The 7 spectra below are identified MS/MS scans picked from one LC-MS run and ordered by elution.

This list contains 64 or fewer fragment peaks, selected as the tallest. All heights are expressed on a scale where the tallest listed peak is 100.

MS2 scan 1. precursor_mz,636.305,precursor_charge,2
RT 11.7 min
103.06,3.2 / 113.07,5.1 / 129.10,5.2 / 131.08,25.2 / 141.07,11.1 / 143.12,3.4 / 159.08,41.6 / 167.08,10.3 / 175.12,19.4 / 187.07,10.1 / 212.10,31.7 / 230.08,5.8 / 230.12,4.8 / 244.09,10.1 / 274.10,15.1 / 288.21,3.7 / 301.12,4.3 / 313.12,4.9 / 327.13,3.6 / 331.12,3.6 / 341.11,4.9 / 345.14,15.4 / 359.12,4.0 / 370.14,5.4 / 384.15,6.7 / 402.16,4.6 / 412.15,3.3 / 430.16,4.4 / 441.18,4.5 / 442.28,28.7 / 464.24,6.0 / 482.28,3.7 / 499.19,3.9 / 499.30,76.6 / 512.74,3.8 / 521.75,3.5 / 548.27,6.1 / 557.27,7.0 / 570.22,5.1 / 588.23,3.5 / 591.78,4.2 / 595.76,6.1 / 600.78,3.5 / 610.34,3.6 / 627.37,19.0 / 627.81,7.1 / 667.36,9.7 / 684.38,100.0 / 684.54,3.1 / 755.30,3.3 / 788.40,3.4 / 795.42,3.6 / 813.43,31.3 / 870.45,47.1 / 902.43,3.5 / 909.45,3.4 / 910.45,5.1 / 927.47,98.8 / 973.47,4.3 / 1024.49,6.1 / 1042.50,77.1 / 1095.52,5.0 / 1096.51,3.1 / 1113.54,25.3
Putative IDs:
  ASADGGEGQGPGLR (prob. 99%)
Mods: none; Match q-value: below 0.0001
Identified fragments:
103.06,3.2 none / 113.07,5.1 none / 129.10,5.2 none / 131.08,25.2 a(2) / 141.07,11.1 b(2)-H2O / 143.12,3.4 none / 159.08,41.6 b(2) / 167.08,10.3 none / 175.12,19.4 y(1) / 187.07,10.1 internal AD / 212.10,31.7 b(3)-H2O / 230.08,5.8 internal DGG / 230.12,4.8 b(3) / 244.09,10.1 internal ADG / 274.10,15.1 internal SAD / 288.21,3.7 y(2) / 301.12,4.3 internal ADGG / 313.12,4.9 none / 327.13,3.6 b(4)-H2O / 331.12,3.6 internal SADG / 341.11,4.9 none / 345.14,15.4 b(4) / 359.12,4.0 internal DGGE / 370.14,5.4 none / 384.15,6.7 b(5)-H2O / 402.16,4.6 b(5) / 412.15,3.3 none / 430.16,4.4 none / 441.18,4.5 b(6)-H2O / 442.28,28.7 y(4) / 464.24,6.0 y(10)^2 / 482.28,3.7 y(5)-NH3 / 499.19,3.9 none / 499.30,76.6 y(5) / 512.74,3.8 y(11)-H2O^2 / 521.75,3.5 y(11)^2 / 548.27,6.1 y(12)-H2O^2 / 557.27,7.0 y(12)^2 / 570.22,5.1 b(7)-H2O / 588.23,3.5 b(7) / 591.78,4.2 y(13)-H2O^2 / 595.76,6.1 none / 600.78,3.5 y(13)^2 / 610.34,3.6 y(6)-NH3 / 627.37,19.0 none / 627.81,7.1 none / 667.36,9.7 y(7)-NH3 / 684.38,100.0 y(7) / 684.54,3.1 none / 755.30,3.3 b(9)-H2O / 788.40,3.4 none / 795.42,3.6 y(8)-H2O / 813.43,31.3 y(8) / 870.45,47.1 y(9) / 902.43,3.5 none / 909.45,3.4 y(10)-H2O / 910.45,5.1 y(10)-NH3 / 927.47,98.8 y(10) / 973.47,4.3 none / 1024.49,6.1 y(11)-H2O / 1042.50,77.1 y(11) / 1095.52,5.0 y(12)-H2O / 1096.51,3.1 y(12)-NH3 / 1113.54,25.3 y(12)

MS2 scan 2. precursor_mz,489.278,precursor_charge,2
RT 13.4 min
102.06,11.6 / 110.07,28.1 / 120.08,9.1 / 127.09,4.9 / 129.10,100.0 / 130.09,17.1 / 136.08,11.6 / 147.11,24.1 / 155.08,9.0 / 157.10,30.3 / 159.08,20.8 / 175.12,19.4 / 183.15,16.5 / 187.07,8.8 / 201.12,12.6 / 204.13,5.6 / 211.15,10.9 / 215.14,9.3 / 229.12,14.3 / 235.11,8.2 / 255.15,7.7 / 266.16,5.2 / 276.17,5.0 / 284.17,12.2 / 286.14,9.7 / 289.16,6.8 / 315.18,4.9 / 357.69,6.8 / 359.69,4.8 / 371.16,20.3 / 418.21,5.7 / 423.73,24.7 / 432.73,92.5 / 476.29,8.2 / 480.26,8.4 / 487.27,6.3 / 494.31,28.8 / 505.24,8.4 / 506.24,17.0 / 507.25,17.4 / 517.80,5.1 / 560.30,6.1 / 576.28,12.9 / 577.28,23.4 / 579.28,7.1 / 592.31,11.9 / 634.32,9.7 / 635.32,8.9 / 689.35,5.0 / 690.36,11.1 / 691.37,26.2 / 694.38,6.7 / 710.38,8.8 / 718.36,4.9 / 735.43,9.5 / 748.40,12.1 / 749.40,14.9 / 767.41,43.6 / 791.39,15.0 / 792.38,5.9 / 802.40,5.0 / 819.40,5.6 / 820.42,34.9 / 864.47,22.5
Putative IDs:
  LPGTDPIHK (prob. 99%)
Mods: none; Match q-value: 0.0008
Identified fragments:
102.06,11.6 none / 110.07,28.1 immonium H / 120.08,9.1 none / 127.09,4.9 none / 129.10,100.0 y(1)-H2O / 130.09,17.1 y(1)-NH3 / 136.08,11.6 none / 147.11,24.1 y(1) / 155.08,9.0 none / 157.10,30.3 none / 159.08,20.8 none / 175.12,19.4 none / 183.15,16.5 a(2) / 187.07,8.8 none / 201.12,12.6 none / 204.13,5.6 none / 211.15,10.9 b(2) / 215.14,9.3 none / 229.12,14.3 none / 235.11,8.2 none / 255.15,7.7 none / 266.16,5.2 y(2)-H2O / 276.17,5.0 none / 284.17,12.2 y(2) / 286.14,9.7 none / 289.16,6.8 none / 315.18,4.9 none / 357.69,6.8 none / 359.69,4.8 none / 371.16,20.3 internal PGTD / 418.21,5.7 none / 423.73,24.7 y(8)-H2O^2 / 432.73,92.5 y(8)^2 / 476.29,8.2 none / 480.26,8.4 none / 487.27,6.3 none / 494.31,28.8 y(4) / 505.24,8.4 none / 506.24,17.0 none / 507.25,17.4 none / 517.80,5.1 none / 560.30,6.1 none / 576.28,12.9 none / 577.28,23.4 none / 579.28,7.1 none / 592.31,11.9 y(5)-NH3 / 634.32,9.7 none / 635.32,8.9 none / 689.35,5.0 none / 690.36,11.1 none / 691.37,26.2 none / 694.38,6.7 b(7) / 710.38,8.8 y(6) / 718.36,4.9 none / 735.43,9.5 none / 748.40,12.1 none / 749.40,14.9 y(7)-H2O / 767.41,43.6 y(7) / 791.39,15.0 none / 792.38,5.9 none / 802.40,5.0 none / 819.40,5.6 none / 820.42,34.9 none / 864.47,22.5 y(8)
Likely co-fragmented peptide: GVELASEGGR (2+), giving 157.10 = b(2), 175.12 = y(1), 286.14 = b(3), 289.16 = y(3), 418.21 = y(4), 505.24 = y(5)

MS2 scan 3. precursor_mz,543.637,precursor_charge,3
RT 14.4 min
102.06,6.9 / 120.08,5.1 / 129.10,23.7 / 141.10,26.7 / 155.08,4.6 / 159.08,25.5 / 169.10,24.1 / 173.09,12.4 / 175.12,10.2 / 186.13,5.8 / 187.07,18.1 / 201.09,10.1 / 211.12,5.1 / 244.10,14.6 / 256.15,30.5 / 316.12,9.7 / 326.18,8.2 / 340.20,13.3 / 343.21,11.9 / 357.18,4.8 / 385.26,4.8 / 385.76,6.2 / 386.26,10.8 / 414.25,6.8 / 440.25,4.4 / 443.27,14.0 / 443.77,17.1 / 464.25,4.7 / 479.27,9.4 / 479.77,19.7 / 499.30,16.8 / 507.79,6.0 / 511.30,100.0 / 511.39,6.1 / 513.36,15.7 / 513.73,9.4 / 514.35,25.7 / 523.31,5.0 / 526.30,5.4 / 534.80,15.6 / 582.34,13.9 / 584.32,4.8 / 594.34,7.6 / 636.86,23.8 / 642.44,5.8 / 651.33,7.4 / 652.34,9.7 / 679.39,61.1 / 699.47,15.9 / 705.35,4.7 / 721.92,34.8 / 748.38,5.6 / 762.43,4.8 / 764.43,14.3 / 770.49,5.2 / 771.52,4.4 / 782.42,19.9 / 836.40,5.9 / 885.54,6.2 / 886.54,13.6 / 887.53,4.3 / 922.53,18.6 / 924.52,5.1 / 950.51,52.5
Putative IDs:
  DAGIARPTPAPAPAPAR (prob. 99%)
Mods: none; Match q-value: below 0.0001
Identified fragments:
102.06,6.9 none / 120.08,5.1 none / 129.10,23.7 none / 141.10,26.7 internal PA-CO / 155.08,4.6 none / 159.08,25.5 a(2) / 169.10,24.1 internal PA / 173.09,12.4 none / 175.12,10.2 y(1) / 186.13,5.8 none / 187.07,18.1 b(2) / 201.09,10.1 none / 211.12,5.1 none / 244.10,14.6 b(3) / 256.15,30.5 y(5)^2 / 316.12,9.7 none / 326.18,8.2 y(3)-NH3 / 340.20,13.3 y(7)^2 / 343.21,11.9 y(3) / 357.18,4.8 b(4) / 385.26,4.8 none / 385.76,6.2 none / 386.26,10.8 none / 414.25,6.8 y(4) / 440.25,4.4 b(9)^2 / 443.27,14.0 none / 443.77,17.1 none / 464.25,4.7 internal PTPAP / 479.27,9.4 none / 479.77,19.7 none / 499.30,16.8 none / 507.79,6.0 none / 511.30,100.0 y(5) / 511.39,6.1 none / 513.36,15.7 none / 513.73,9.4 none / 514.35,25.7 none / 523.31,5.0 none / 526.30,5.4 none / 534.80,15.6 none / 582.34,13.9 y(6) / 584.32,4.8 b(6) / 594.34,7.6 none / 636.86,23.8 y(13)^2 / 642.44,5.8 none / 651.33,7.4 none / 652.34,9.7 none / 679.39,61.1 y(7) / 699.47,15.9 none / 705.35,4.7 none / 721.92,34.8 y(15)^2 / 748.38,5.6 none / 762.43,4.8 none / 764.43,14.3 none / 770.49,5.2 none / 771.52,4.4 none / 782.42,19.9 b(8) / 836.40,5.9 none / 885.54,6.2 none / 886.54,13.6 none / 887.53,4.3 none / 922.53,18.6 none / 924.52,5.1 none / 950.51,52.5 b(10)

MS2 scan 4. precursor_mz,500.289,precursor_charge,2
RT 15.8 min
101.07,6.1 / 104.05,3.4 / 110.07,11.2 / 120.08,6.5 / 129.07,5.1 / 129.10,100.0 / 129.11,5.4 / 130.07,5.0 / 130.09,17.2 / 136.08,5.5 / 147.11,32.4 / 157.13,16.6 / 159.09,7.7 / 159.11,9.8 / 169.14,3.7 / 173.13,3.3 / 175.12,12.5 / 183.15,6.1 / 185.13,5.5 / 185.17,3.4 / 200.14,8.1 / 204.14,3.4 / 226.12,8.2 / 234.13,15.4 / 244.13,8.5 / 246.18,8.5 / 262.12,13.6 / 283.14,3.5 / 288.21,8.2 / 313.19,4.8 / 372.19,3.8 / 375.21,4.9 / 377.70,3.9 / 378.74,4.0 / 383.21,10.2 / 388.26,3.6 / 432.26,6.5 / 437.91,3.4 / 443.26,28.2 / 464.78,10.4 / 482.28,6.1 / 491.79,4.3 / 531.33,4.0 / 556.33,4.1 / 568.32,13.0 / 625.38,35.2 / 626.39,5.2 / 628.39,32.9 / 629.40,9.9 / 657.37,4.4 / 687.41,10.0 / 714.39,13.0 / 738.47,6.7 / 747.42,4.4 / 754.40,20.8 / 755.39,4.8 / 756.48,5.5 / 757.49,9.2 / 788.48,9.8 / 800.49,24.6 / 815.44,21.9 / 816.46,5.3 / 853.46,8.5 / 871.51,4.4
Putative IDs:
  AGDKPVWVK (prob. 99%)
Mods: none; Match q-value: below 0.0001
Identified fragments:
101.07,6.1 a(2) / 104.05,3.4 none / 110.07,11.2 none / 120.08,6.5 none / 129.07,5.1 b(2) / 129.10,100.0 y(1)-H2O / 129.11,5.4 none / 130.07,5.0 none / 130.09,17.2 y(1)-NH3 / 136.08,5.5 none / 147.11,32.4 y(1) / 157.13,16.6 none / 159.09,7.7 immonium W / 159.11,9.8 none / 169.14,3.7 none / 173.13,3.3 none / 175.12,12.5 none / 183.15,6.1 none / 185.13,5.5 none / 185.17,3.4 none / 200.14,8.1 none / 204.14,3.4 none / 226.12,8.2 b(5)-H2O^2 / 234.13,15.4 none / 244.13,8.5 none / 246.18,8.5 y(2) / 262.12,13.6 none / 283.14,3.5 none / 288.21,8.2 none / 313.19,4.8 none / 372.19,3.8 b(4) / 375.21,4.9 none / 377.70,3.9 b(7)^2 / 378.74,4.0 y(6)^2 / 383.21,10.2 internal PVW / 388.26,3.6 none / 432.26,6.5 y(3) / 437.91,3.4 none / 443.26,28.2 none / 464.78,10.4 none / 482.28,6.1 internal PVWV / 491.79,4.3 none / 531.33,4.0 y(4) / 556.33,4.1 none / 568.32,13.0 b(6) / 625.38,35.2 none / 626.39,5.2 none / 628.39,32.9 y(5) / 629.40,9.9 none / 657.37,4.4 none / 687.41,10.0 none / 714.39,13.0 none / 738.47,6.7 none / 747.42,4.4 none / 754.40,20.8 b(7) / 755.39,4.8 none / 756.48,5.5 y(6) / 757.49,9.2 none / 788.48,9.8 none / 800.49,24.6 none / 815.44,21.9 none / 816.46,5.3 none / 853.46,8.5 b(8) / 871.51,4.4 y(7)

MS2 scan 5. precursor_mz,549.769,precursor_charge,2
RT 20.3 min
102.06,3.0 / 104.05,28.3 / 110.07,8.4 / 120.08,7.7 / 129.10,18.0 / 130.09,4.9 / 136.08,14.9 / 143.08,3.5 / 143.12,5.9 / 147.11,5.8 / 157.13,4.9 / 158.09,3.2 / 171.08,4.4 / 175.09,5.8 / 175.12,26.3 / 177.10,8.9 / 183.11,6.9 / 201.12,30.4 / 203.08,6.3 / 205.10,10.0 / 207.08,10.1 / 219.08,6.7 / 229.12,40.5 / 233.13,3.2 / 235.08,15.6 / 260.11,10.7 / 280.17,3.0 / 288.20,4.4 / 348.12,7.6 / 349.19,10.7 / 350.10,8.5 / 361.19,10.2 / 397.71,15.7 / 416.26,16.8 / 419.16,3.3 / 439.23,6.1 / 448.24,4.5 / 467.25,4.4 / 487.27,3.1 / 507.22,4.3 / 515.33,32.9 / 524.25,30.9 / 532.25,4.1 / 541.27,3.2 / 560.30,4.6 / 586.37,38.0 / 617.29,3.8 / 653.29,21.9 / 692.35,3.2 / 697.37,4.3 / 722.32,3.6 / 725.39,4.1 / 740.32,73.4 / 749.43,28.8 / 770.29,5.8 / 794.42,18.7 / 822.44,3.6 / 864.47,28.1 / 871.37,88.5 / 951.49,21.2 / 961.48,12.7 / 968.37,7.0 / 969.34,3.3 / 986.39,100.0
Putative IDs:
  M(ox)SDYAVQLR (prob. 99%)
Mods: oxidation on M1; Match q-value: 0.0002
Identified fragments:
102.06,3.0 none / 104.05,28.3 immonium M / 110.07,8.4 none / 120.08,7.7 none / 129.10,18.0 none / 130.09,4.9 none / 136.08,14.9 immonium Y / 143.08,3.5 none / 143.12,5.9 none / 147.11,5.8 none / 157.13,4.9 none / 158.09,3.2 y(1)-NH3 / 171.08,4.4 b(2)-CH4SO / 175.09,5.8 none / 175.12,26.3 y(1) / 177.10,8.9 none / 183.11,6.9 none / 201.12,30.4 none / 203.08,6.3 none / 205.10,10.0 none / 207.08,10.1 a(2) / 219.08,6.7 none / 229.12,40.5 none / 233.13,3.2 none / 235.08,15.6 b(2) / 260.11,10.7 none / 280.17,3.0 none / 288.20,4.4 y(2) / 348.12,7.6 none / 349.19,10.7 none / 350.10,8.5 b(3) / 361.19,10.2 none / 397.71,15.7 none / 416.26,16.8 y(3) / 419.16,3.3 none / 439.23,6.1 none / 448.24,4.5 none / 467.25,4.4 y(8)-H2O^2 / 487.27,3.1 none / 507.22,4.3 none / 515.33,32.9 y(4) / 524.25,30.9 none / 532.25,4.1 none / 541.27,3.2 none / 560.30,4.6 none / 586.37,38.0 y(5) / 617.29,3.8 none / 653.29,21.9 none / 692.35,3.2 none / 697.37,4.3 none / 722.32,3.6 none / 725.39,4.1 none / 740.32,73.4 none / 749.43,28.8 y(6) / 770.29,5.8 none / 794.42,18.7 none / 822.44,3.6 none / 864.47,28.1 y(7) / 871.37,88.5 none / 951.49,21.2 y(8) / 961.48,12.7 none / 968.37,7.0 none / 969.34,3.3 none / 986.39,100.0 none
Likely co-fragmented peptide: IDMSEYGER (2+), giving 229.12 = b(2), 361.19 = y(3), 524.25 = y(4), 653.29 = y(5), 740.32 = y(6), 871.37 = y(7), 986.39 = y(8)

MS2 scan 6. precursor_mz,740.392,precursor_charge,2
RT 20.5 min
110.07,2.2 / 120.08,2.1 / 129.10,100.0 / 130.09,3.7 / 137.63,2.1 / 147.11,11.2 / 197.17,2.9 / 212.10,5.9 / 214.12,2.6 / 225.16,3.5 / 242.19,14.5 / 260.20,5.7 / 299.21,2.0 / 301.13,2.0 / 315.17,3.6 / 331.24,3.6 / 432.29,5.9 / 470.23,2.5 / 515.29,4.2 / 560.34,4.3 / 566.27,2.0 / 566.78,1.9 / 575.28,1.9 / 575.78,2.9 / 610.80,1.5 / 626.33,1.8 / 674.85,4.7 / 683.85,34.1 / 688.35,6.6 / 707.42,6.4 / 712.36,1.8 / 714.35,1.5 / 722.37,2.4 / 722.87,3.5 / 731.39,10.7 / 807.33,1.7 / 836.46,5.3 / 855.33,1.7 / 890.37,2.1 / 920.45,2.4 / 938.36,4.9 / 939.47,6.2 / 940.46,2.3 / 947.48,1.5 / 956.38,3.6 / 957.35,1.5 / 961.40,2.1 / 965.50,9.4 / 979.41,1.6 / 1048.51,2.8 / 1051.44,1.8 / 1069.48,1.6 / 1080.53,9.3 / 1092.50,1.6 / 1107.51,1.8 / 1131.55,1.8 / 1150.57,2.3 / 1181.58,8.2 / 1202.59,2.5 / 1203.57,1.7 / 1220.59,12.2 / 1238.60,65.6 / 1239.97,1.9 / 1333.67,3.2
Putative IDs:
  LKGTDEEFQTALK (prob. 99%)
Mods: none; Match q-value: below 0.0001
Identified fragments:
110.07,2.2 none / 120.08,2.1 immonium F / 129.10,100.0 y(1)-H2O / 130.09,3.7 y(1)-NH3 / 137.63,2.1 none / 147.11,11.2 y(1) / 197.17,2.9 none / 212.10,5.9 none / 214.12,2.6 none / 225.16,3.5 b(2)-NH3 / 242.19,14.5 b(2) / 260.20,5.7 y(2) / 299.21,2.0 b(3) / 301.13,2.0 none / 315.17,3.6 none / 331.24,3.6 y(3) / 432.29,5.9 y(4) / 470.23,2.5 none / 515.29,4.2 b(5) / 560.34,4.3 y(5) / 566.27,2.0 b(10)-H2O^2 / 566.78,1.9 none / 575.28,1.9 b(10)^2 / 575.78,2.9 none / 610.80,1.5 b(11)^2 / 626.33,1.8 b(6)-H2O / 674.85,4.7 y(12)-H2O^2 / 683.85,34.1 y(12)^2 / 688.35,6.6 none / 707.42,6.4 y(6) / 712.36,1.8 none / 714.35,1.5 none / 722.37,2.4 none / 722.87,3.5 none / 731.39,10.7 precursor-H2O^2 / 807.33,1.7 none / 836.46,5.3 y(7) / 855.33,1.7 none / 890.37,2.1 none / 920.45,2.4 b(8) / 938.36,4.9 none / 939.47,6.2 none / 940.46,2.3 none / 947.48,1.5 y(8)-H2O / 956.38,3.6 none / 957.35,1.5 none / 961.40,2.1 none / 965.50,9.4 y(8) / 979.41,1.6 none / 1048.51,2.8 b(9) / 1051.44,1.8 none / 1069.48,1.6 none / 1080.53,9.3 y(9) / 1092.50,1.6 none / 1107.51,1.8 none / 1131.55,1.8 b(10)-H2O / 1150.57,2.3 none / 1181.58,8.2 y(10) / 1202.59,2.5 b(11)-H2O / 1203.57,1.7 b(11)-NH3 / 1220.59,12.2 b(11) / 1238.60,65.6 y(11) / 1239.97,1.9 none / 1333.67,3.2 b(12)

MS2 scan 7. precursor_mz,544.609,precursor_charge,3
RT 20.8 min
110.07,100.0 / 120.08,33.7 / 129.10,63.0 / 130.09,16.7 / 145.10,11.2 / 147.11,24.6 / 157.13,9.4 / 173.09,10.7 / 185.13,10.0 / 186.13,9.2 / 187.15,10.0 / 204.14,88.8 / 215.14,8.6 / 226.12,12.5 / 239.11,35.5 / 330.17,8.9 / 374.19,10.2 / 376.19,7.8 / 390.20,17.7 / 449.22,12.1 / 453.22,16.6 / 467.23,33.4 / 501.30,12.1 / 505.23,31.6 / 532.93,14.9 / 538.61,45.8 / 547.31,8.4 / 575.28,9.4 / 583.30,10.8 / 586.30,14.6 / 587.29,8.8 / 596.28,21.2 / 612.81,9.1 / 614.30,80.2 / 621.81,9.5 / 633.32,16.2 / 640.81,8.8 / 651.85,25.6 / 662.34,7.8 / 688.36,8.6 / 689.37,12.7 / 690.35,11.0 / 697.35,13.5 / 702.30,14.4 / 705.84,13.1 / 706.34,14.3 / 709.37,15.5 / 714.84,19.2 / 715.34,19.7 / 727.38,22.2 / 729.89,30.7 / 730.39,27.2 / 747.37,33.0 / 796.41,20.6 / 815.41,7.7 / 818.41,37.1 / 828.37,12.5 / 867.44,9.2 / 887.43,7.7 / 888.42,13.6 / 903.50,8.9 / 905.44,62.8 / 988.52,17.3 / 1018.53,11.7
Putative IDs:
  HTLDFLSANKDADGK (prob. 99%)
Mods: none; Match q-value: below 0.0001
Identified fragments:
110.07,100.0 immonium H / 120.08,33.7 immonium F / 129.10,63.0 y(1)-H2O / 130.09,16.7 y(1)-NH3 / 145.10,11.2 none / 147.11,24.6 y(1) / 157.13,9.4 none / 173.09,10.7 none / 185.13,10.0 none / 186.13,9.2 y(2)-H2O / 187.15,10.0 internal TL-CO / 204.14,88.8 y(2) / 215.14,8.6 internal TL / 226.12,12.5 none / 239.11,35.5 b(2) / 330.17,8.9 internal TLD / 374.19,10.2 y(7)^2 / 376.19,7.8 internal LDF / 390.20,17.7 y(4) / 449.22,12.1 b(4)-H2O / 453.22,16.6 y(9)^2 / 467.23,33.4 b(4) / 501.30,12.1 none / 505.23,31.6 y(5) / 532.93,14.9 none / 538.61,45.8 precursor-H2O^3 / 547.31,8.4 none / 575.28,9.4 none / 583.30,10.8 y(11)^2 / 586.30,14.6 a(5) / 587.29,8.8 none / 596.28,21.2 b(5)-H2O / 612.81,9.1 b(11)-H2O^2 / 614.30,80.2 b(5) / 621.81,9.5 b(11)^2 / 633.32,16.2 y(6) / 640.81,8.8 y(12)^2 / 651.85,25.6 none / 662.34,7.8 none / 688.36,8.6 none / 689.37,12.7 none / 690.35,11.0 none / 697.35,13.5 y(13)^2 / 702.30,14.4 none / 705.84,13.1 b(13)-H2O^2 / 706.34,14.3 b(13)-NH3^2 / 709.37,15.5 b(6)-H2O / 714.84,19.2 b(13)^2 / 715.34,19.7 b(13)^2 13C / 727.38,22.2 b(6) / 729.89,30.7 none / 730.39,27.2 none / 747.37,33.0 y(7) / 796.41,20.6 b(7)-H2O / 815.41,7.7 none / 818.41,37.1 y(8) / 828.37,12.5 none / 867.44,9.2 b(8)-H2O / 887.43,7.7 y(9)-H2O / 888.42,13.6 y(9)-NH3 / 903.50,8.9 none / 905.44,62.8 y(9) / 988.52,17.3 none / 1018.53,11.7 y(10)

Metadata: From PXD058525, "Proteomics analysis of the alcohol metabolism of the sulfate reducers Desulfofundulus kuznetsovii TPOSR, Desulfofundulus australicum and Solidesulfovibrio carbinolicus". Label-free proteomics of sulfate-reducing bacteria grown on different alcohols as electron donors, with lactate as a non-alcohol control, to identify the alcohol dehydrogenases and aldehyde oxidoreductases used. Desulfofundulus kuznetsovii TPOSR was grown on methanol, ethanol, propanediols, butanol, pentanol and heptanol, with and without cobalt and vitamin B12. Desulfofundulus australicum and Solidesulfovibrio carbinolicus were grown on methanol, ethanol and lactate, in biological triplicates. The sample: material: cells; genotype: wild type; treatment: electron donor: methanol; dose: 20 mM; medium: sulfate basal medium with cobalt and vitamin B12; time: mid-exponential phase. The digest was prepared with trypsin. Tandem mass spectra were obtained on Orbitrap Exploris 480 by means of HCD fragmentation.